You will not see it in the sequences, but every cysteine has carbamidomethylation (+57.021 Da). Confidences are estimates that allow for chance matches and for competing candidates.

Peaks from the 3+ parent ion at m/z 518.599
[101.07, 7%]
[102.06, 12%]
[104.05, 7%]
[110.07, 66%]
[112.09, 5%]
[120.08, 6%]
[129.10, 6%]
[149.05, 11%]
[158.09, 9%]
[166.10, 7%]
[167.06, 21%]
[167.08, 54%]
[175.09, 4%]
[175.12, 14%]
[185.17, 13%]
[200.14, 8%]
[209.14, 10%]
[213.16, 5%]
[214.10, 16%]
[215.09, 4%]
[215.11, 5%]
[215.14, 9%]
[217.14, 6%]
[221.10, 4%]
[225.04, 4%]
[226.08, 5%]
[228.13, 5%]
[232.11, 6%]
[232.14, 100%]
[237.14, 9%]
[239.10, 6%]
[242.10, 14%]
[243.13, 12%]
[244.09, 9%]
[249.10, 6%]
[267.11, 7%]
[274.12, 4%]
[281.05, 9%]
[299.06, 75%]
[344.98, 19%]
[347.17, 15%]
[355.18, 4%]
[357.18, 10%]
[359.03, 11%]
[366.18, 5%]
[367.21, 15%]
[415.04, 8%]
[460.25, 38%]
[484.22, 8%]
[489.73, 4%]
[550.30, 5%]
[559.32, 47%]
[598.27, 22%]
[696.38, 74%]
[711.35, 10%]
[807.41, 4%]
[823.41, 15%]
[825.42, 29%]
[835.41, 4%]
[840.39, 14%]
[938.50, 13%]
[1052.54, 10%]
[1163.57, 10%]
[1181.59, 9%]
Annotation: {"101.07": "a1", "102.06": "imm. E", "104.05": "imm. M", "110.07": "imm. H", "112.09": "imm. R-NH3", "158.09": "y1-NH3", "175.12": "y1", "185.17": "VL-CO internal", "200.14": "NL-CO internal", "209.14": "HV-CO internal", "213.16": "VL internal", "215.11": "y2-NH3", "215.14": "LE-CO internal", "226.08": "EN-H2O internal", "228.13": "NL internal", "232.11": "a2", "232.14": "y2", "237.14": "HV internal", "242.10": "b2-H2O", "243.13": "LE internal", "244.09": "EN internal", "249.10": "EH-H2O internal", "267.11": "EH internal", "347.17": "y3", "355.18": "b3-H2O", "357.18": "LEN internal", "366.18": "EHV internal", "460.25": "y4", "484.22": "b4-H2O", "559.32": "y5", "598.27": "b5-H2O", "696.38": "y6", "711.35": "b6-H2O", "807.41": "y7-H2O", "825.42": "y7", "840.39": "b7-H2O", "938.50": "y8", "1163.57": "y10-H2O", "1181.59": "y10"}
Match: QMLENLEHVLN[+0.9840]GR
Confidence: 99%
Modified residues: deamidation on N11; Formula: C65H108N20O22S; Cleavages seen: 9 of 12; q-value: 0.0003; Order not shown by the fragments: Q1-L3, E4-N5

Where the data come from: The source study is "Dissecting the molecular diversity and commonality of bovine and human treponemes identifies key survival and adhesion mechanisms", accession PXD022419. The sample: material: cell pellet. The digest was prepared with trypsin. MS used: Q Exactive.